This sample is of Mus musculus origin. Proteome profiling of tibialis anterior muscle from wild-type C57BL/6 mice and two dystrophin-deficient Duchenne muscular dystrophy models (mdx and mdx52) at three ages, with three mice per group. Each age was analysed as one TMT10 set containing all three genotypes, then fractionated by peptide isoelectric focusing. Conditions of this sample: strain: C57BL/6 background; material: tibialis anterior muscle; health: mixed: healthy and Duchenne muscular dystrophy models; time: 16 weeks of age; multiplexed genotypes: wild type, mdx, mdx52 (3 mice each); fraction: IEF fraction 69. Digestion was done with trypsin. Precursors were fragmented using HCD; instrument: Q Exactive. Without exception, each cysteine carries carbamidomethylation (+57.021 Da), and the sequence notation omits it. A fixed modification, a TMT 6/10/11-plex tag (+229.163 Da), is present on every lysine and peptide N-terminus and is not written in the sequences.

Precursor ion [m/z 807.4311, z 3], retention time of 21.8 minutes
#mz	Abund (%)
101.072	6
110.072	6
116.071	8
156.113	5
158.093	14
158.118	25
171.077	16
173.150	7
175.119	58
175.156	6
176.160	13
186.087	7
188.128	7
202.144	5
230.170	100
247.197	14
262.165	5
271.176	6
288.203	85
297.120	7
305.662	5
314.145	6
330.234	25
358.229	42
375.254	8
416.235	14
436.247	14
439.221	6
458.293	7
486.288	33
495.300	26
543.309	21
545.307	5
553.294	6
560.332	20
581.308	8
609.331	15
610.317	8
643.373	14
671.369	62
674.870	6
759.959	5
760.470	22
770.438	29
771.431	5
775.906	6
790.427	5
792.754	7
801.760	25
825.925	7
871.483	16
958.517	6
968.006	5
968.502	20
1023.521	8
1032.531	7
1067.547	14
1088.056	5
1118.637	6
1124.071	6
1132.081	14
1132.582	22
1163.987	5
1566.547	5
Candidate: QQGQVTSNTEESKQELR - high, 99%
PTMs: only the fixed ones | Elemental formula: C94[13C]8H172N28[15N]2O37 | Monoisotopic mass: 2419.2709 Da | Precursor mass error: +0.2 ppm | Intensity explained: 62% | Backbone bonds with an ion: 13 of 16 | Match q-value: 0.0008 | Observed mass: 2419.271 Da | Residues the ladder does not order: T9-E10, S12-K13, Q14-E15
Peak assignments:
175.119,y1
288.203,y2
545.307,y4
495.300,y6++
1118.637,y7
674.870,y9++
825.925,y12++
968.006,y15++
358.229,b1
486.288,b2
543.309,b3
671.369,b4
770.438,b5
871.483,b6
958.517,b7
158.093,y1-NH3
271.176,y2-NH3
1023.521,y16-NH3++
330.234,a1
458.293,a2
643.373,a4
801.760,prec-NH3+++
186.087,QG internal
314.145,QGQ internal
101.072,imm(Q)
230.170,cleaved tag